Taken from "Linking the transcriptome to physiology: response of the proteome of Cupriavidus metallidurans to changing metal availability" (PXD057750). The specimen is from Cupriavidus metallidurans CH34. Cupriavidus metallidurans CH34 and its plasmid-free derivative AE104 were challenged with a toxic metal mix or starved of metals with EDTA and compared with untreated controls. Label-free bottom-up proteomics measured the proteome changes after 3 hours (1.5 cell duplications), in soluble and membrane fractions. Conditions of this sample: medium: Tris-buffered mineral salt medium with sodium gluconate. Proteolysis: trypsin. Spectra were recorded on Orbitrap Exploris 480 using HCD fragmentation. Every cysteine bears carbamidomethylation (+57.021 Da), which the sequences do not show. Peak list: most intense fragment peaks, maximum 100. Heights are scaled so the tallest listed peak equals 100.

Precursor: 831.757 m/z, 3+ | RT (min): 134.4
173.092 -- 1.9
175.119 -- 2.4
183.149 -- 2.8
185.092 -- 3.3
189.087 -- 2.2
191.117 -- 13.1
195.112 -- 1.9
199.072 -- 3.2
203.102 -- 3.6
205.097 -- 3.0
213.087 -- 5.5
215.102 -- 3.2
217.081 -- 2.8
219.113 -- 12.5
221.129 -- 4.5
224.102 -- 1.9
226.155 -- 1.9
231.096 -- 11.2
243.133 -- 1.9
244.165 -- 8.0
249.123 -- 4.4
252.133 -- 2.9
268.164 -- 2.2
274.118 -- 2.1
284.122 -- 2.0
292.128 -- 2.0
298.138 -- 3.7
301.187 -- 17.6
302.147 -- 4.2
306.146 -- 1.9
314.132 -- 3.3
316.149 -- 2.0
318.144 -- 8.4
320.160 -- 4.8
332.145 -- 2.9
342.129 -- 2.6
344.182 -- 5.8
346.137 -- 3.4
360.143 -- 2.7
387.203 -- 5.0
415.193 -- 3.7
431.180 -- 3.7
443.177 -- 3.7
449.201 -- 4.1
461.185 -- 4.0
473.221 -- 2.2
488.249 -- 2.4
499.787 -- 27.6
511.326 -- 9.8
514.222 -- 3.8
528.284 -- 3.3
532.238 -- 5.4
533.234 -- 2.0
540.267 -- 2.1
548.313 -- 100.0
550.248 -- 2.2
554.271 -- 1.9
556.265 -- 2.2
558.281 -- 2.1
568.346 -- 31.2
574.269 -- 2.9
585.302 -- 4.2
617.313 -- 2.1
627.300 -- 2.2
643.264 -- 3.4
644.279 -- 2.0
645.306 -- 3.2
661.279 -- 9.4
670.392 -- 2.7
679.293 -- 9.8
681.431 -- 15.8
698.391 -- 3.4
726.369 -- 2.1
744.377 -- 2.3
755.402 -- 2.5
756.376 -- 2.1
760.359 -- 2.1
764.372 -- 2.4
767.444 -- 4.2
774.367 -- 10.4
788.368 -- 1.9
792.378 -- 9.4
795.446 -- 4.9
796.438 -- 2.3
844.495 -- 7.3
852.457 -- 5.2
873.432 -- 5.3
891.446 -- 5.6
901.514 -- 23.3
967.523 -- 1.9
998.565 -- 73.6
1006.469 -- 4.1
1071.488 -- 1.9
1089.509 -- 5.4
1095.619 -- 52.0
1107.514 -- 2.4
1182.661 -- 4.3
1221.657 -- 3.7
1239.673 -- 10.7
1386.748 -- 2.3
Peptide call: FATETEIVDTFGSPPGYLGPIGPK
Reliability: 0.99
Modifications: none
Molecular formula: C116H173N25O36
Explained intensity: 86%
Backbone bonds with an ion: 20 of 23
Protein: Proline--tRNA ligase (proS, Q1LIQ4)
Residues: 320-343
Species: Cupriavidus metallidurans
Residues whose order the peaks leave open: F1-A2, P20-I21, P23-K24
What each peak is: 548.313 y11++; 998.565 y10; 1095.619 y11; 568.346 y6; 499.787 y10++; 901.514 y9; 301.187 y3; 681.431 y7; 191.117 a2; 219.113 b2; 231.096 internal TE; 1239.673 y13; 774.367 b7-H2O; 511.326 y5; 679.293 b6; 792.378 b7; 661.279 b6-H2O; 318.144 internal PGY; 244.165 y2; 844.495 y8; 344.182 internal TEI; 891.446 b8; 213.087 internal TE-H2O; 532.238 b5-H2O; 1089.509 b10-H2O; 873.432 b8-H2O; 320.160 b3; 221.129 internal TF-CO; 249.123 internal TF; 1182.661 y12; 585.302 internal PPGYLG; 302.147 b3-H2O; 1006.469 b9; 449.201 b4; 461.185 internal TETE; 298.138 internal VDT-H2O; 1221.657 y13-H2O; 203.102 internal TE-CO; 314.132 internal TET-H2O; 185.092 internal SP; 528.284 internal PPGYL; 215.102 internal VD; 199.072 internal DT-H2O; 205.097 internal FG; 252.133 internal PPG; 332.145 internal TET; 217.081 internal DT; 360.143 internal ETE; 342.129 internal ETE-H2O; 1107.514 b10; 488.249 internal PGYLG; 1386.748 y14; 473.221 internal ETEI; 550.248 b5; 268.164 internal LGP; 189.087 internal DT-CO; 274.118 internal FGS-H2O; 316.149 internal VDT; 292.128 internal FGS; 306.146 internal TFG; 243.133 internal EI; 173.092 internal AT; 195.112 internal PP; 226.155 y2-H2O